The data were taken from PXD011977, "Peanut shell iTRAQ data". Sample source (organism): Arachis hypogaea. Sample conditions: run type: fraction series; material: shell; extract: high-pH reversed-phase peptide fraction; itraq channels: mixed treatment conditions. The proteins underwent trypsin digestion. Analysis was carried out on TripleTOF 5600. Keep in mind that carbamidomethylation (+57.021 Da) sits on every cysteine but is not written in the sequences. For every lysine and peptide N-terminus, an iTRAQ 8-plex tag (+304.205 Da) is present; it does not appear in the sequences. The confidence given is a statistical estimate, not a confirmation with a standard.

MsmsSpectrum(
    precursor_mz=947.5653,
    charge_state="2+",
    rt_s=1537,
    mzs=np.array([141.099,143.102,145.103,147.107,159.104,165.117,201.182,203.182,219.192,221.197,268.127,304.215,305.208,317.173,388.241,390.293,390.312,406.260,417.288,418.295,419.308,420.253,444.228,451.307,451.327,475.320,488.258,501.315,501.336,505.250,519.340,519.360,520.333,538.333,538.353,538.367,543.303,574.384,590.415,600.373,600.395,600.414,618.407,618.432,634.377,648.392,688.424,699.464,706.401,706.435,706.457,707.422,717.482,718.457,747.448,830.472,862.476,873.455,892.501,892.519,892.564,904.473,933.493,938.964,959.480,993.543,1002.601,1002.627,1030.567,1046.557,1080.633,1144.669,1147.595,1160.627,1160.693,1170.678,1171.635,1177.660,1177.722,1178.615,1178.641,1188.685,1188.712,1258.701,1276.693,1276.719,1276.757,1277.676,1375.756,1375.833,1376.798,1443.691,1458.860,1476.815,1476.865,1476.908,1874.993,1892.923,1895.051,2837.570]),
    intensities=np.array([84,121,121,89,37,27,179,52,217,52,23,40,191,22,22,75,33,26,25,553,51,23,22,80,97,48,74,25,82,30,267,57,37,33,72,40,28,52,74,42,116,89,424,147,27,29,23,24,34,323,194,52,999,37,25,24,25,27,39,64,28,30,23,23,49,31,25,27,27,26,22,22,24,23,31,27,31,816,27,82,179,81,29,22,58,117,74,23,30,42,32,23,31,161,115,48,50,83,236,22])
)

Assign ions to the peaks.
451.307: y1+; 538.353: y2+; 706.435: y4+; 892.519: y5+; 993.543: y6+; 1177.660: y8+; 1276.719: y9+; 1375.756: y10+; 1476.815: y11+; 418.295: b1+; 519.340: b2+; 618.407: b3+; 717.482: b4+; 1002.601: b7+; 1188.685: b8+; 520.333: y2-H2O+; 688.424: y4-H2O+; 1160.627: y8-NH3+; 1258.701: y9-H2O+; 501.336: b2-H2O+; 600.395: b3-H2O+; 699.464: b4-H2O+; 1170.678: b8-H2O+; 390.293: a1+; 590.415: a3+; 1160.693: a8+; 305.208: intact tag

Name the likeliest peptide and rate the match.
ITVVPSTWPASK
How sure: near certain, 99%
Not ruled out: none in contention

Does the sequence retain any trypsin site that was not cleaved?
The peptide contains none.

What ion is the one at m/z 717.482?
m/z 717.482, ion b4+, the first 4 residues (ITVV), charge 1+.

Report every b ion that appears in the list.
b1, b2, b3, b4, b7 and b8.

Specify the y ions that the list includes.
y1, y2, y4, y5, y6, y8, y9, y10 and y11.